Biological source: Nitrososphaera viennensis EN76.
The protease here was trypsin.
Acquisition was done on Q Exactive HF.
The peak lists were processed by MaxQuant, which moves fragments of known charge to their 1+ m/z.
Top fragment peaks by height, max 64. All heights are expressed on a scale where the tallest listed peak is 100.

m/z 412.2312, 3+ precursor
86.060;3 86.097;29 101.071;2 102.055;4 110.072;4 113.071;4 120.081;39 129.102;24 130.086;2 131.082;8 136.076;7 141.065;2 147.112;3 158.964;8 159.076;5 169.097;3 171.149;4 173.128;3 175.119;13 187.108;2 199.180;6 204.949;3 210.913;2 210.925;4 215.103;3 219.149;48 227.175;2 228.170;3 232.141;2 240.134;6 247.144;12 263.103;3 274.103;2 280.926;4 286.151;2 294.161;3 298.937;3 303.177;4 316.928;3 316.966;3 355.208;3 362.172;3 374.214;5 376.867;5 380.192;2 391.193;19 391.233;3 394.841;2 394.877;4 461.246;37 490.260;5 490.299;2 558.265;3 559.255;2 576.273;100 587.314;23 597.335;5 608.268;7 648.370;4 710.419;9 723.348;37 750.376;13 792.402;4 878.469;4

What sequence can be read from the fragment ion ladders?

The precursor has m/z 412.2312 and charge 3+, which gives a neutral mass of 1233.672 Da.

y ladder (C-terminus first), start = water + proton (19.018):
y1 175.119: +156.101 = R
y3 391.193: +216.074 = possibly C + L/I, or D + T, or E + S (order not shown)
y4 490.260: +99.067 = V
y5 587.314: +97.054 = P
y6 750.376: +163.062 = Y
y7 878.469: +128.093 = K
What remains between the final y ion and the whole peptide (MH+)? 356.21 = residues not identified by this step

b series, reading in from the N-terminus, initial value a proton (1.007):
b2 159.076: +158.069 = possibly A + S, or G + T (order not shown)
b 648.370: +489.294 = residues not identified by this step

b 159.076 plus y 878.469 differs from the neutral mass plus two protons by 198.14 = a mass that would fit V + V

Together the steps give {158.069}{198.14}KYPV{216.074}R, with each open stretch written as its mass.

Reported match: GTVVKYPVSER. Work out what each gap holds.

The gap of 158.069 is GT, calculated 158.069.
The gap of 198.14 is VV, calculated 198.137.
The gap of 216.074 is SE, calculated 216.075.
Its calculated mass is 1233.672 Da, and the precursor gives 1233.672.

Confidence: 99%
Fragment matches:
ion	m/z
y1	175.119
y3	391.193
y4	490.260
y5	587.314
y5^2	294.161
y6	750.376
y7	878.469
b2	159.076
b6	648.370
y2-H2O	286.151
b2-H2O	141.065
b3-H2O	240.134
a2	131.082
E immonium	102.055
Y immonium	136.076